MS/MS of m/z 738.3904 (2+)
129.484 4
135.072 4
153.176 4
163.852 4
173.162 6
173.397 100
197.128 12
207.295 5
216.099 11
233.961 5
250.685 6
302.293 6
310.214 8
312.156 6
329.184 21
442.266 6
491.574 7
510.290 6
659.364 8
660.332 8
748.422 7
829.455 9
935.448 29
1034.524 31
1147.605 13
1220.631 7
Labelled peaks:
660.33 → y6
935.45 → y8 +FQ
1034.52 → y9 +V
1147.61 → y10 +I
216.10 → b2 +TN
329.18 → b3 +L
442.27 → b4 +I
312.16 → b3-NH3
Match: TNLIVFQGSFHGR [0.90]
Mods: none; Monoisotopic mass: 1474.7681 Da; Error: -1.3 ppm; Explained intensity: 38%; Bond coverage: 5 of 12; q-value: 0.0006; Protein's organism: Ferrimicrobium acidiphilum

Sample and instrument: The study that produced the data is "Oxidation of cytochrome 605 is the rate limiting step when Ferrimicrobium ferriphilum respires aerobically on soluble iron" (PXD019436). Species sampled: Ferrimicrobium acidiphilum DSM 19497. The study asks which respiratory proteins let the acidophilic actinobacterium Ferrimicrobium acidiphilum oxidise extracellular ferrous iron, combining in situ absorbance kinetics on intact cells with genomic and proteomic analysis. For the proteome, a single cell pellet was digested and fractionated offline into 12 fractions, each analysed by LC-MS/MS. Conditions of this sample: run type: fraction series; strain: DSM 19497; material: cells; fraction: basic reverse phase fraction 03. Enzyme used for proteolysis: trypsin. Acquired on Orbitrap Fusion with HCD.